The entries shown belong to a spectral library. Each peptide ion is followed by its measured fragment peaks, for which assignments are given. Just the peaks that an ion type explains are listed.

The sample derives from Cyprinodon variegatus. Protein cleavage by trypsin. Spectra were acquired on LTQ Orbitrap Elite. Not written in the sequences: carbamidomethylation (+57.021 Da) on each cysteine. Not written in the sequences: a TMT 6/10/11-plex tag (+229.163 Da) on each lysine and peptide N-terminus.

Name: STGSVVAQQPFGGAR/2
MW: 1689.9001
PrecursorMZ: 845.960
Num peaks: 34
101.071 11 imm. Q
158.092 10 y1-NH3
175.119 36 y1
230.170 100 cleaved tag
289.207 21 a1
302.150 10 internal PFG
317.202 34 b1
343.172 18 y4-NH3
359.171 8 internal PFGG
360.198 14 y4
390.255 11 a2
418.250 10 b2
430.208 9 internal QPFG
475.272 13 b3
534.309 17 a4
544.291 17 b4-H2O
562.303 59 b4
587.293 40 y6-NH3
604.320 44 y6
633.377 27 a5
661.372 78 b5
715.353 8 y7-NH3
732.376 13 y7
760.439 60 b6
831.477 48 b7
860.439 9 y8
931.471 29 y9
959.533 27 b8
1030.538 24 y10
1087.587 11 b9
1216.642 9 y12
1273.662 27 y13
1374.714 21 y14
1690.907 92 p
Match probability: 99%

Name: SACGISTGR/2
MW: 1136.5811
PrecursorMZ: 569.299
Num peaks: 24
112.087 7 imm. R-NH3
158.093 13 y1-NH3
175.119 24 y1
215.113 9 y2-NH3
230.170 29 cleaved tag
289.208 7 a1
316.163 8 y3-NH3
317.203 12 b1
333.189 4 y3
360.245 5 a2
388.241 6 b2
420.220 5 y4
520.275 4 a3
548.269 12 b3
577.296 3 a4
590.326 11 y6
605.290 43 b4
690.381 12 a5
718.377 14 b5
750.356 7 y7
805.407 7 b6
821.391 7 y8
906.445 4 b7
1137.587 100 p
Match probability: 99%

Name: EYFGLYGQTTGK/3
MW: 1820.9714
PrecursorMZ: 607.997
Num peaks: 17
101.071 7 imm. Q
120.081 17 imm. F
136.076 69 imm. Y
230.170 26 cleaved tag
331.218 8 a1
359.213 20 b1
376.276 20 y1
433.296 41 y2
494.281 7 a2
522.276 18 b2
534.345 25 y3
635.393 13 y4
641.349 8 a3
669.345 20 b3
726.365 100 b4
811.454 22 a5
839.448 32 b5
Match probability: 99%

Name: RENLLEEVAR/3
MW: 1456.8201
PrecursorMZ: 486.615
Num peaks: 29
102.055 20 imm. E
112.087 7 imm. R-NH3
158.092 17 y1-NH3
175.119 63 y1
229.129 15 y2-NH3
230.170 31 cleaved tag
243.133 10 internal LE
246.156 17 y2
258.160 8 b2^2
259.092 18 internal EE
328.199 9 y3-NH3
345.224 27 y3
371.724 9 b4^2
372.176 9 internal LEE
386.270 10 b1
474.267 29 y4
498.287 36 b2-NH3
585.296 11 y5-H2O
601.362 25 a3
603.310 69 y5
612.330 67 b3-NH3
629.354 56 b3
716.394 39 y6
725.415 22 b4-NH3
827.528 26 a5
855.523 36 b5
984.560 100 b6
1113.610 59 b7
1457.827 67 p
Match probability: 99%